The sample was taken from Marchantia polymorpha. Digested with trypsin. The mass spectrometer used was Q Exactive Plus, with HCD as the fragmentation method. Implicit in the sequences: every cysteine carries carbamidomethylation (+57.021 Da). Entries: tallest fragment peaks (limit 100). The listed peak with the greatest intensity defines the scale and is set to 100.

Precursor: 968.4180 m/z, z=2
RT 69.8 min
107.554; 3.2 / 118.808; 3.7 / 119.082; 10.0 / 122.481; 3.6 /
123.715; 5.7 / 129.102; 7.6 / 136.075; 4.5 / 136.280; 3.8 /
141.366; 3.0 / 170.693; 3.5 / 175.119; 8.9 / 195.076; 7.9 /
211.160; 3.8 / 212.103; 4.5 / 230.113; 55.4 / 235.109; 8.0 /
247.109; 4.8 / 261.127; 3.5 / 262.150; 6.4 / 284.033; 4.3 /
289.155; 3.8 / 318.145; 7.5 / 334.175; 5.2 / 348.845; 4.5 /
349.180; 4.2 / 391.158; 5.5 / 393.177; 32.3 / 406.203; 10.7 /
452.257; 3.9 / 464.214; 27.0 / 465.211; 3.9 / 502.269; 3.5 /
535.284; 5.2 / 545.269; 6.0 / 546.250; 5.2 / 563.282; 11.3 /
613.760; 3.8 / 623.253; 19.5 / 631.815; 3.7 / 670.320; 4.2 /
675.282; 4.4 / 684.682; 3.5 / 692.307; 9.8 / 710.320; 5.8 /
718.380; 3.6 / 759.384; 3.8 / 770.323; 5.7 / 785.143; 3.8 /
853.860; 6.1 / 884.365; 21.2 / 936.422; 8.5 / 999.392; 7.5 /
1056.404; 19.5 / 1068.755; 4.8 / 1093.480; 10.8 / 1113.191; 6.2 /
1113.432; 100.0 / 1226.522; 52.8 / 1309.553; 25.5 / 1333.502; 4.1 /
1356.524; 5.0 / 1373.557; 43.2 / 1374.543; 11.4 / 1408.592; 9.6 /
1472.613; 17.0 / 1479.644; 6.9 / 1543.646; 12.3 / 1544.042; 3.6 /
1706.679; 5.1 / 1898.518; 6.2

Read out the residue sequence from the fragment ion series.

Precursor at m/z 968.4180 and 2+, hence neutral mass 1934.821 Da.

y series, read from the C-terminus, starting from water plus a proton (19.018):
y1 175.119: +156.101 = R
y2 262.150: +87.031 = S
y3 349.180: +87.030 = S
y4 406.203: +57.023 = G
y6 623.253: +217.050 = a mass that would fit C(+57.02) + G
y7 770.323: +147.070 = F
y8 884.365: +114.042 = N
y9 999.392: +115.027 = D
y10 1056.404: +57.012 = G
y11 1113.432: +57.028 = G
y12 1226.522: +113.090 = L/I
y13 1373.557: +147.035 = M(+15.99)
y14 1472.613: +99.056 = V
y15 1543.646: +71.033 = A
Going from the last y ion to the whole peptide (MH+): 392.18 = a gap of unknown composition

b ladder (N-terminus first), start = proton (1.007):
b2 230.113: +229.106 = a mass that would fit Q + T
b3 393.177: +163.064 = Y
b4 464.214: +71.037 = A
b5 563.282: +99.068 = V
b6 710.320: +147.038 = M(+15.99)

Putting the steps together: [gap 229.106]YAVM(+15.99)LGGDNF[gap 217.050]GSSR. This is not a full sequence. L = Leu or Ile.

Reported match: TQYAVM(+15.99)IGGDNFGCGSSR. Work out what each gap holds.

229.106 Da is TQ, whose residues add up to 229.106.
217.050 Da is GC(+57.02), whose residues add up to 217.052.
Its calculated mass is 1934.825 Da, and the precursor gives 1934.821.

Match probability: 99%
Ion assignments: {"imm. Y": 136.075, "y1": 175.119, "b2-H2O": 212.103, "b2": 230.113, "int. YA": 235.109, "int. VM(+15.99)": 247.109, "int. M(+15.99)I": 261.127, "y2": 262.150, "int. AVM(+15.99)": 318.145, "int. YAV": 334.175, "y3": 349.180, "b3": 393.177, "y4": 406.203, "b4": 464.214, "a5": 535.284, "b5-H2O": 545.269, "b5-NH3": 546.250, "b5": 563.282, "y12++": 613.760, "y6": 623.253, "b6-H2O": 692.307, "b6": 710.320, "y7": 770.323, "y16++": 853.860, "y8": 884.365, "precursor-CH4SO++": 936.422, "y9": 999.392, "y10": 1056.404, "y11": 1113.432, "y12": 1226.522, "y13-CH4SO": 1309.553, "y13-NH3": 1356.524, "y13": 1373.557, "y14": 1472.613, "y15": 1543.646}